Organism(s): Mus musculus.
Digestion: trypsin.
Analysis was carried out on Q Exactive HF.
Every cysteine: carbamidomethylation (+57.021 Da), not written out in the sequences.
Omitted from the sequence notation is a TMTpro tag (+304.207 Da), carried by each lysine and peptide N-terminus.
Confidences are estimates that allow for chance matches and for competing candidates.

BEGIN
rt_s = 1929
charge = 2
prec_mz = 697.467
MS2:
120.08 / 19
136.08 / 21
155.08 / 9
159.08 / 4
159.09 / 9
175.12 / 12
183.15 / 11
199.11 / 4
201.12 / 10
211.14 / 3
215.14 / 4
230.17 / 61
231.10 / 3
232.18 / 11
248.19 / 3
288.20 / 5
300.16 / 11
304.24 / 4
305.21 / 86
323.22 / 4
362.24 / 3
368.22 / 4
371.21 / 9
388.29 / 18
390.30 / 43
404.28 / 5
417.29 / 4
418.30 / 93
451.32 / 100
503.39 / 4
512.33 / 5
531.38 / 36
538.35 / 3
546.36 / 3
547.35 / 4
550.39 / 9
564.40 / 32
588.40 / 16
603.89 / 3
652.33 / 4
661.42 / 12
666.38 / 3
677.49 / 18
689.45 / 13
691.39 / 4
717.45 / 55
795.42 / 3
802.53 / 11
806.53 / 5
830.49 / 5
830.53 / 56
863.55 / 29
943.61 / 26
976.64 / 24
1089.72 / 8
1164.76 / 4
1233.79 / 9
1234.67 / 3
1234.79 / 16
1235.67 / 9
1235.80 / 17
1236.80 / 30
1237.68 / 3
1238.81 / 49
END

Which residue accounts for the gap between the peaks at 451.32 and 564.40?
The step is 113.08; leucine or isoleucine (L/I) has residue mass 113.08 and matches it.

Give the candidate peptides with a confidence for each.
IIGELLK (prob. 98%)

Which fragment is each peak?
300.16 is internal IGE | 305.21 is cleaved tag | 390.30 is a1 | 418.30 is b1 | 451.32 is y1 | 503.39 is a2 | 531.38 is b2 | 564.40 is y2 | 588.40 is b3 | 677.49 is y3 | 689.45 is a4 | 717.45 is b4 | 802.53 is a5 | 806.53 is y4 | 830.53 is b5 | 863.55 is y5 | 943.61 is b6 | 976.64 is y6